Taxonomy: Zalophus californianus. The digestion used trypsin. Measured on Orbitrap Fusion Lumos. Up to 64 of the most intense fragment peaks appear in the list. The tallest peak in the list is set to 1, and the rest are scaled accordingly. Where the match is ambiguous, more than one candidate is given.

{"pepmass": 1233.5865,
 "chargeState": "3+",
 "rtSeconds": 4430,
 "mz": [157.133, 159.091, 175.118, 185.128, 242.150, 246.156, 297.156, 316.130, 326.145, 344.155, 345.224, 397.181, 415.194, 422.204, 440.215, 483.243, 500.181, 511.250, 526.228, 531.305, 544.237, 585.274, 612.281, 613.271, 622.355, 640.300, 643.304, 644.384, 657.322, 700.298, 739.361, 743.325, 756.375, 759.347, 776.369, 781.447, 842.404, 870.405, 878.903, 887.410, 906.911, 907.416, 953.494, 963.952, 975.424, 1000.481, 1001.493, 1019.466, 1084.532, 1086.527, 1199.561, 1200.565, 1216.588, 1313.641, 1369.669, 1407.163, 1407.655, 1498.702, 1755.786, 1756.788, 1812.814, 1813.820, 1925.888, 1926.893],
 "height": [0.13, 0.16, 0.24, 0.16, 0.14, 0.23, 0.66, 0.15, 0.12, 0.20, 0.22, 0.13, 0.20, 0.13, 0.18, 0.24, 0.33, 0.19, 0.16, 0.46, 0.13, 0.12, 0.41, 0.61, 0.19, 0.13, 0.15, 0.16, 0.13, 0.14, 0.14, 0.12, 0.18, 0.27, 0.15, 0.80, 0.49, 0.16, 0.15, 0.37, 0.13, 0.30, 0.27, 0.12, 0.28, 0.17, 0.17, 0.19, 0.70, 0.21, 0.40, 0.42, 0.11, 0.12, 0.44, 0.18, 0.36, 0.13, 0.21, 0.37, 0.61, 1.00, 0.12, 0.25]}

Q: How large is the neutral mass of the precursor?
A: The calculation (m/z − 1.00728) × 3 returns 3697.738 Da.

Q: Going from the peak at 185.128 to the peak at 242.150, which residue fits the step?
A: Between the peaks lies a gap of 57.022, matching glycine (G), for which the residue mass is 57.021.

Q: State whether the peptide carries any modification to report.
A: Yes. To report: carbamidomethylation on C20.

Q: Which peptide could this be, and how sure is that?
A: IAGTNAEVMPAQWEFQIGPC[Carbamidomethyl]EGIDMGDHLWVAR
How sure: 0.99

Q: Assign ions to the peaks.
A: 175.118: y1+, 246.156: y2+, 345.224: y3+, 531.305: y4+, 644.384: y5+, 781.447: y6+, 953.494: y8+, 1084.532: y9+, 1199.561: y10+, 1755.786: y15+, 1812.814: y16+, 906.911: y16++, 1925.888: y17+, 185.128: b2+, 242.150: b3+, 657.322: b7+, 1369.669: b13+, 1498.702: b14+, 440.215: b5-NH3+, 511.250: b6-NH3+, 640.300: b7-NH3+, 739.361: b8-NH3+, 870.405: b9-NH3+, 1756.788: b16-NH3+, 1926.893: b18-NH3+, 157.133: a2+, 297.156: int. PAQ, 316.130: int. WE, 344.155: int. AGTN, 612.281: int. PAQWE, 759.347: int. PAQWEF, 159.091: Imm-W, 1200.565: y10+ isotope, 1813.820: y16+ isotope

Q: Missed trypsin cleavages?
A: None were missed.

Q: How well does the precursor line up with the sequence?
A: The mass error is +7.0 ppm, as the calculated m/z is 1233.5778.

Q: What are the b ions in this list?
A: b2, b3, b7, b13 and b14.